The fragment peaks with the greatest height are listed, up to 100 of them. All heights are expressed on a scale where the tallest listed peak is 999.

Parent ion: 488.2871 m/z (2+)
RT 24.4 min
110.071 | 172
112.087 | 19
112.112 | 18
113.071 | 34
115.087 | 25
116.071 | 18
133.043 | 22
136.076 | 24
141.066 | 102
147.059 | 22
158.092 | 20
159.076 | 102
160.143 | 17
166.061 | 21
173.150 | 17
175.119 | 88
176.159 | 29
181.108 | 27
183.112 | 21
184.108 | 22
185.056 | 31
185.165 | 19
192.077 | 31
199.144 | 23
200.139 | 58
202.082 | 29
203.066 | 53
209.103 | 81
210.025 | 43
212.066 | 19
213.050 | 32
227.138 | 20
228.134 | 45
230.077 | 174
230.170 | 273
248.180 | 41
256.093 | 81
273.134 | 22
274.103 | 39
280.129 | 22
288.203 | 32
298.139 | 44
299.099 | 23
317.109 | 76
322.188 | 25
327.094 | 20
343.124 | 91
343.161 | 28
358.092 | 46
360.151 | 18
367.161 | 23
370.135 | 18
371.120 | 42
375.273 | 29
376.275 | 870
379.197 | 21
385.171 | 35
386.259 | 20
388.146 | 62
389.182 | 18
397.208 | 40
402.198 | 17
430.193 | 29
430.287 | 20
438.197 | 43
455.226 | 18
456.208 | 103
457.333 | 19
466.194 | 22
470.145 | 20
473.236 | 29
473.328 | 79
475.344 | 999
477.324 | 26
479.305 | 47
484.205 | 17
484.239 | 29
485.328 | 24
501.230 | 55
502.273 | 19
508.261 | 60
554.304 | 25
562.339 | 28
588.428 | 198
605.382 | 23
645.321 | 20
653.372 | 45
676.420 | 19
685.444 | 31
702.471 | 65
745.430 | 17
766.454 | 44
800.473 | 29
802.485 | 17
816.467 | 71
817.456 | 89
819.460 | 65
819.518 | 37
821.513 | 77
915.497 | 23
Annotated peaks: 475.344 [y2], 376.275 [y1], 230.170 [tag ion], 588.428 [y3], 230.077 [int. DN], 159.076 [b2], 141.066 [b2-H2O], 256.093 [b3-H2O], 317.109 [int. SDN], 702.471 [y4], 388.146 [b4], 200.139 [int. NL-CO], 501.230 [b5], 203.066 [int. SD], 228.134 [int. NL], 371.120 [b4-NH3], 274.103 [b3], 685.444 [y4-NH3], 185.056 [int. SD-H2O], 800.473 [y5-NH3], 473.236 [a5], 430.193 [int. SDNL], 202.082 [int. DN-CO], 343.161 [int. DNL], 299.099 [int. SDN-H2O], 457.333 [y2-H2O], 370.135 [b4-H2O], 360.151 [a4], 484.205 [b5-NH3]
Peptide: ASDNLVK(+229.16) [strong, 95%]
Modified residues: a TMT 6/10/11-plex tag on K7 | Elemental formula: C39[13C]4H75N10[15N]O14 | Monoisotopic mass: 974.5600 Da | Explained intensity: 59% | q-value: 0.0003 | Source protein: Talin-1 (Tln1, P26039) | Organism: Mus musculus | Neutral mass: 974.560 Da | Order not fixed by the main ion series: A1-S2

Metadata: The specimen is from Mus musculus. Digest: trypsin. Peptides were fragmented with HCD and the spectra were recorded on Orbitrap Exploris 240.